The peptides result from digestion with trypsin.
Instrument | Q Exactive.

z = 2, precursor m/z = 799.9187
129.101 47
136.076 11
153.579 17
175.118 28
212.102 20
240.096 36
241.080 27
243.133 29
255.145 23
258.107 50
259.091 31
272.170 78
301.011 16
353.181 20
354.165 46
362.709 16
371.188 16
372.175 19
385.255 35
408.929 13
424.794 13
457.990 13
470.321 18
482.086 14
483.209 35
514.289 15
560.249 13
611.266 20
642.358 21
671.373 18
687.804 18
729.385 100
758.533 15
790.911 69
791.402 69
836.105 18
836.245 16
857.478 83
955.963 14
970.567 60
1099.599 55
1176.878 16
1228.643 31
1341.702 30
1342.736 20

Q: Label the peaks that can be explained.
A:
y6 729.385
y7 857.478
y2 272.170
precursor-H2O^2+ 790.911
precursor-NH3^2+ 791.402
y8 970.567
y9 1099.599
b2 258.107
b3-NH3 354.165
b2-H2O 240.096
y3 385.255
b4-NH3 483.209
y10 1228.643
int. EE 259.091
y11 1341.702
int. EL 243.133
y1 175.118
b2-NH3 241.080
y2-NH3 255.145
y5 642.358
b5-H2O 611.266
b3-H2O 353.181
int. ELE 372.175
y11^2+ 671.373
b3 371.188
y4 514.289

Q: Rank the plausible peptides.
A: QELEELKSQEIPR [high]

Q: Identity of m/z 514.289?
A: Identity of m/z 514.289: y4 - the last 4 residues (EIPR), charge 1+.

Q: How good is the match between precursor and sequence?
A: That is an error of -5.2 ppm, since the calculated m/z is 799.9229.

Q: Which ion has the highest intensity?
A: m/z 729.385 is labelled y6, which refers to the last 6 residues (SQEIPR), charge 1+.

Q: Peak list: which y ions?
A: y1, y2, y3, y4, y5, y6, y7, y8, y9, y10 and y11.